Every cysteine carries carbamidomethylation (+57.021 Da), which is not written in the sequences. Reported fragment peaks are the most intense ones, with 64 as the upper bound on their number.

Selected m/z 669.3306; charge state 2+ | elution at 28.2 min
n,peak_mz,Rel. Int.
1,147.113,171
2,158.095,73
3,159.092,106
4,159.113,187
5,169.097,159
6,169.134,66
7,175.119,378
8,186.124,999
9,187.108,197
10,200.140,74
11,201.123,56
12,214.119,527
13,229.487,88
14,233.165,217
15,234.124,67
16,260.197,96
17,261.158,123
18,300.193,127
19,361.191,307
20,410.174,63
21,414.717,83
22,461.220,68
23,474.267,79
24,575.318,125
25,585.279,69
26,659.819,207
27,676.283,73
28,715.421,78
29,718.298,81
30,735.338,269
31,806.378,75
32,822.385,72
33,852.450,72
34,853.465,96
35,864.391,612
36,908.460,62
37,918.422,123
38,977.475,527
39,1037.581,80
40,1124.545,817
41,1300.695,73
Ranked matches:
- NVFIECTAIDR | near certain
Elemental formula: C57H92N16O19S | Share of listed intensity explained: 60%
Explained peaks:
175.119 y1
575.318 y5
735.338 y6
977.475 y8
1124.545 y9
214.119 b2
361.191 b3
474.267 b4
864.391 b7
158.095 y1-NH3
186.124 a2

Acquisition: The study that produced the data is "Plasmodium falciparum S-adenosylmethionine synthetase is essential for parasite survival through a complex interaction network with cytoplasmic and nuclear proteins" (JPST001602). Sample details: organism: Plasmodium falciparum; strain: NF54; extract: streptavidin pull-down of biotinylated proteins; method: nanoLC-MS/MS Orbitrap Exploris 480 DDA positive mode. Digested with trypsin. The experiment used HCD for fragmentation.